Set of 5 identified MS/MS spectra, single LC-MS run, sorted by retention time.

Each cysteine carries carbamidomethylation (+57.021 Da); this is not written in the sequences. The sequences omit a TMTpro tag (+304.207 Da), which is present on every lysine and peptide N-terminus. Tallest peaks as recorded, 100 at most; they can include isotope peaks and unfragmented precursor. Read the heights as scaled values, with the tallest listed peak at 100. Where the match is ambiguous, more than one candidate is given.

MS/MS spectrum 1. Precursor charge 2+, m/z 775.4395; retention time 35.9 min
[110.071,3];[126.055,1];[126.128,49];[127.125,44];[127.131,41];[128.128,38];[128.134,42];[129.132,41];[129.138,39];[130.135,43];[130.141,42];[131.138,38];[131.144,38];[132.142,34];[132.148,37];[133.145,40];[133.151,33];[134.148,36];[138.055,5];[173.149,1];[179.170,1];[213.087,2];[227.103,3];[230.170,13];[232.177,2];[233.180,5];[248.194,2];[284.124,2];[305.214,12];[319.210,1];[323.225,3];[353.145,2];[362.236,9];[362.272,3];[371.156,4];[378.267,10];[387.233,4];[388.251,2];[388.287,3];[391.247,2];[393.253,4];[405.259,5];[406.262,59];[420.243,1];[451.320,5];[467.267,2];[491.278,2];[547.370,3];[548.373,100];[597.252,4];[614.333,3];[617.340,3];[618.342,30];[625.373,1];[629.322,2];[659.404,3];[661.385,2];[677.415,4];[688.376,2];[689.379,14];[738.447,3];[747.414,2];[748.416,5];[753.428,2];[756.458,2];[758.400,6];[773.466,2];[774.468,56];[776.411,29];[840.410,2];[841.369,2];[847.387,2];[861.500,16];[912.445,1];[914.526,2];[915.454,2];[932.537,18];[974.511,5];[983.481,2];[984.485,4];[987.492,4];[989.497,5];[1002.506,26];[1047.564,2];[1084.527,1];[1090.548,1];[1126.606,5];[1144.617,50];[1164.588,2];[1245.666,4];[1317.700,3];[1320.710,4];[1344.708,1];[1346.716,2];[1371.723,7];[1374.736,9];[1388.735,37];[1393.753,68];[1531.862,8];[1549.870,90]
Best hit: TPDASPEPK (confident)
Modifications: only the fixed ones | Protein: 26S proteasome non-ATPase regulatory subunit 1 (Psmd1, O88761) | Organism: Rattus norvegicus
Annotation:
548.37  y2
1549.87  precursor
406.26  b1
1144.62  y8
126.13  reporter
127.13  reporter
130.14  reporter
130.14  reporter
128.13  reporter
129.13  reporter
127.13  reporter
133.15  reporter
129.14  reporter
128.13  reporter
131.14  reporter
131.14  reporter
132.15  reporter
134.15  reporter
132.14  reporter
133.15  reporter
618.34  b3
1002.51  b7
932.54  y6
861.50  y5
689.38  b4
305.21  intact tag
378.27  a1
758.40  b5-H2O
451.32  y1
974.51  a7
1126.61  y8-H2O
597.25  int(PDASPE)
371.16  int(PDAS)
677.42  y3
659.40  y3-H2O
227.10  int(PE)
284.12  int(PDA)
1047.56  y7
661.39  a4
756.46  y4-H2O
914.53  y6-H2O
213.09  int(PD)

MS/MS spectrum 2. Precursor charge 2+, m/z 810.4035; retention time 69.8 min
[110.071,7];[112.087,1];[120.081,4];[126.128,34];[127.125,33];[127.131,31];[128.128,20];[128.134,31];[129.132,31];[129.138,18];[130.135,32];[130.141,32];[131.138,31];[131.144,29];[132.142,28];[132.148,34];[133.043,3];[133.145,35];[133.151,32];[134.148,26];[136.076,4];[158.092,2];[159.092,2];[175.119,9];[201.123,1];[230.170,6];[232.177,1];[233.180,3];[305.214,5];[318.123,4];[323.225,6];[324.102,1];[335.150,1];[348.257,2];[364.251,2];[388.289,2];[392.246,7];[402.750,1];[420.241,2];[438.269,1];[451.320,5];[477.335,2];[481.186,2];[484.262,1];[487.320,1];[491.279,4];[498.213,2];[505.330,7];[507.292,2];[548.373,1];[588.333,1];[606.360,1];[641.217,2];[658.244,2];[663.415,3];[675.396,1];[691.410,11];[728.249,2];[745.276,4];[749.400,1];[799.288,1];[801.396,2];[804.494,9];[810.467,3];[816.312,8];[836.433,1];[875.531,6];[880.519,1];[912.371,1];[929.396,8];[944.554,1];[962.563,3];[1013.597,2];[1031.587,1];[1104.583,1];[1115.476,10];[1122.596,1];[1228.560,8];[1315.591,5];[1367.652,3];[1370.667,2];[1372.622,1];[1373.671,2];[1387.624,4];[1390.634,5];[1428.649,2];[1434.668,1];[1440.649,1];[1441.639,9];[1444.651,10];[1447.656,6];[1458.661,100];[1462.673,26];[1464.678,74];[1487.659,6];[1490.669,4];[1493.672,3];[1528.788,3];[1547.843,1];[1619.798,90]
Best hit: SLWLASCYCR (confident)
Modifications: only the fixed ones | Protein: F-box protein 41 (Fbxo41, A0A0G2K9A9) | Organism: Rattus norvegicus
Annotation:
1619.80  precursor
133.15  reporter
132.15  reporter
126.13  reporter
127.13  reporter
130.14  reporter
133.15  reporter
130.14  reporter
128.13  reporter
131.14  reporter
127.13  reporter
129.13  reporter
131.14  reporter
132.14  reporter
134.15  reporter
128.13  reporter
129.14  reporter
691.41  b3
1115.48  y8
175.12  y1
804.49  b4
816.31  y6
1228.56  y9
929.40  y7
392.25  b1
505.33  b2
875.53  b5
305.21  intact tag
136.08  immonium Y
745.28  y5
318.12  y2-NH3
962.56  b6
133.04  immonium C(cam)
663.42  a3
801.40  precursor-H2O 2+
481.19  y3-NH3
158.09  y1-NH3
364.25  a1
498.21  y3
658.24  y4
159.09  immonium W
477.34  a2
641.22  y4-NH3
728.25  y5-NH3
912.37  y7-NH3
1122.60  b7
335.15  y2
799.29  y6-NH3
944.55  b6-H2O
1104.58  b7-H2O
112.09  immonium R-NH3
487.32  b2-H2O

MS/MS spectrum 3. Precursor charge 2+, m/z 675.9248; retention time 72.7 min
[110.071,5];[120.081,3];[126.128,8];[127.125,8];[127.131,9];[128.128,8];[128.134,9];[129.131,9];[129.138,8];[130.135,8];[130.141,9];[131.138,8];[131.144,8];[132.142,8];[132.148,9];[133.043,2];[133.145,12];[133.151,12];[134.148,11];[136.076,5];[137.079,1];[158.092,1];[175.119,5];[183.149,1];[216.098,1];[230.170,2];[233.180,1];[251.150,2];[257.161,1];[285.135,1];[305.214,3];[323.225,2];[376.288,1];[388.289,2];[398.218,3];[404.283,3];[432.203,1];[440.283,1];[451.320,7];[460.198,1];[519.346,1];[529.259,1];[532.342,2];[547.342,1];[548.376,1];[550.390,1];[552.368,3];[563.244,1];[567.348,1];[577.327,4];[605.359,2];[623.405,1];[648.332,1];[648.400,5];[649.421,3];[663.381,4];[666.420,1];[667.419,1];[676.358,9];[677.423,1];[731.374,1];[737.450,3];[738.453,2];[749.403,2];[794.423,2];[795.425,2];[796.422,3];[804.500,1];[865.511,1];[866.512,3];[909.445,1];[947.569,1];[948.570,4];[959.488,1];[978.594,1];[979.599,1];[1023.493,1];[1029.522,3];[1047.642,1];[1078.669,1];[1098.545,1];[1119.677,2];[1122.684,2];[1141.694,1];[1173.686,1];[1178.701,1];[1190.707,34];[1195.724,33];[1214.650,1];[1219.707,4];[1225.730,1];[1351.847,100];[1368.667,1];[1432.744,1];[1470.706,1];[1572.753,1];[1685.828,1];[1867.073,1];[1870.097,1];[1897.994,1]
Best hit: VYVAQLVVR (probable)
Modifications: only the fixed ones
Annotation:
133.15  reporter
133.15  reporter
134.15  reporter
130.14  reporter
127.13  reporter
132.15  reporter
128.13  reporter
129.13  reporter
131.14  reporter
128.13  reporter
127.13  reporter
126.13  reporter
131.14  reporter
130.14  reporter
129.14  reporter
132.14  reporter
648.40  b3-H2O
175.12  y1
136.08  immonium Y
305.21  intact tag
404.28  b1
737.45  b4
738.45  b4 isotope
667.42  precursor-NH3 2+
567.35  b2
865.51  b5
947.57  y8
376.29  a1
666.42  b3
137.08  immonium Y isotope
257.16  y2-NH3
158.09  y1-NH3
978.59  b6

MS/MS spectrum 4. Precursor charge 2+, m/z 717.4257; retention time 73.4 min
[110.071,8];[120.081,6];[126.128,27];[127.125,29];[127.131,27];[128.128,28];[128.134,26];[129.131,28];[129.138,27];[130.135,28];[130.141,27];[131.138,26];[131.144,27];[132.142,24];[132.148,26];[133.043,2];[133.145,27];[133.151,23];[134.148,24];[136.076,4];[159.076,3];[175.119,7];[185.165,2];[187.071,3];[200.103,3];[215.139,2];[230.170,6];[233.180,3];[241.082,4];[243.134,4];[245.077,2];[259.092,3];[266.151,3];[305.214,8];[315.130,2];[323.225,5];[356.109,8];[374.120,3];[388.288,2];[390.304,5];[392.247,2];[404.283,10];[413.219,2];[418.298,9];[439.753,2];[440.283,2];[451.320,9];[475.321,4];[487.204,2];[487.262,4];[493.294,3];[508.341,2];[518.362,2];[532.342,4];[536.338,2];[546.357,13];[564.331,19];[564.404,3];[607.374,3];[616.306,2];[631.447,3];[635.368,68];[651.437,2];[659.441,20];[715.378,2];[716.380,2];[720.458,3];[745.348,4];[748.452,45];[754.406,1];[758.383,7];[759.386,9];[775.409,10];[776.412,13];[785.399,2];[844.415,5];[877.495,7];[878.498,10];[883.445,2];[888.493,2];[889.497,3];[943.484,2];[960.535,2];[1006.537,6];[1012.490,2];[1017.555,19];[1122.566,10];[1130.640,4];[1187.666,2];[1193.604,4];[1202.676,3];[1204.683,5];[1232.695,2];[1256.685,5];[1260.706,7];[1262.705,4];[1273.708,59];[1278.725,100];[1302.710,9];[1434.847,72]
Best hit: LGALPPAFSTR (probable)
Modifications: only the fixed ones | Protein: Staphylococcal nuclease domain-containing protein 1 (Snd1, Q66X93) | Organism: Rattus norvegicus
Annotation:
127.13  reporter
128.13  reporter
130.14  reporter
129.13  reporter
127.13  reporter
131.14  reporter
126.13  reporter
133.15  reporter
129.14  reporter
130.14  reporter
128.13  reporter
132.15  reporter
131.14  reporter
134.15  reporter
132.14  reporter
133.15  reporter
659.44  b4
546.36  b3
775.41  y7
418.30  b1
305.21  intact tag
175.12  y1
758.38  y7-NH3
120.08  immonium F
390.30  a1
475.32  b2
631.45  a4
518.36  a3
888.49  y8

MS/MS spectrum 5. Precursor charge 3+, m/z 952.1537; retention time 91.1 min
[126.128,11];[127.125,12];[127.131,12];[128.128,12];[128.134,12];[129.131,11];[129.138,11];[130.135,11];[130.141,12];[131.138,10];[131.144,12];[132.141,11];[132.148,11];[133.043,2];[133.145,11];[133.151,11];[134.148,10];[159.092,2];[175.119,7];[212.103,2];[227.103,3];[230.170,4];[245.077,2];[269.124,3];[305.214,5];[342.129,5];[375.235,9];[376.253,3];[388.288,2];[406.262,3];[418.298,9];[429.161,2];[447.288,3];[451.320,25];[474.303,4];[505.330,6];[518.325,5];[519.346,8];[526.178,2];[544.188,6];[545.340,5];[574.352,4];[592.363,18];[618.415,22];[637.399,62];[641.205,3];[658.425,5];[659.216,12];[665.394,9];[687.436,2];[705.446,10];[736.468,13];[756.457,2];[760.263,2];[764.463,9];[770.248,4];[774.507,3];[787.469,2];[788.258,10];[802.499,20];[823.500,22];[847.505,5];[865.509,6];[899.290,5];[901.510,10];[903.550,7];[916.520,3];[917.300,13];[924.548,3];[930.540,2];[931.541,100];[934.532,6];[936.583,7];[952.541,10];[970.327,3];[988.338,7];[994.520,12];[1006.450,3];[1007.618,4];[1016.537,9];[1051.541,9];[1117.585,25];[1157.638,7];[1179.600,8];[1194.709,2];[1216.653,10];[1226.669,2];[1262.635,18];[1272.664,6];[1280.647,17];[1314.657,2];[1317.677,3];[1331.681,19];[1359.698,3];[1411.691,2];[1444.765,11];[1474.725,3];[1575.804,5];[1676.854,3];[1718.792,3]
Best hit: LSSPLEPEDSDDEEALSVWK (confident)
Modifications: only the fixed ones | Protein: Immunoglobulin superfamily, DCC subclass, member 4 (Igdcc4, A0ABK0LS12) | Organism: Rattus norvegicus
Annotation:
931.54  b6
637.40  y2
451.32  y1
823.50  y4
802.50  b5
592.36  b3
736.47  y3
127.13  reporter
127.13  reporter
128.13  reporter
128.13  reporter
659.22  int(PEDSDD)
131.14  reporter
130.14  reporter
129.13  reporter
129.14  reporter
132.14  reporter
126.13  reporter
132.15  reporter
130.14  reporter
133.15  reporter
133.15  reporter
131.14  reporter
134.15  reporter
418.30  b1
936.58  y5
903.55  a6
1157.64  b8
505.33  b2
1272.66  b9
544.19  int(PEDSD)
342.13  int(PED)
305.21  intact tag
574.35  b3-H2O
1007.62  y6
1474.73  b11
1718.79  b13
774.51  a5
227.10  int(EP)
1359.70  b10
429.16  int(PEDS)
159.09  immonium W
245.08  int(ED)

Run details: Source organism: Rattus norvegicus. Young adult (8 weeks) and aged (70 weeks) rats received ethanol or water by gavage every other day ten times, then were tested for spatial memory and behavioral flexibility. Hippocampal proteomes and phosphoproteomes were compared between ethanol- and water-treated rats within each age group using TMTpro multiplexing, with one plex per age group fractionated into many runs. Sample conditions: material: hippocampus; time: young adult (8 weeks old at start); tmt mix: ethanol gavage and water gavage rats; fraction: 18. Peptides were produced with trypsin as the protease. The mass spectrometer used for acquisition was Q Exactive HF.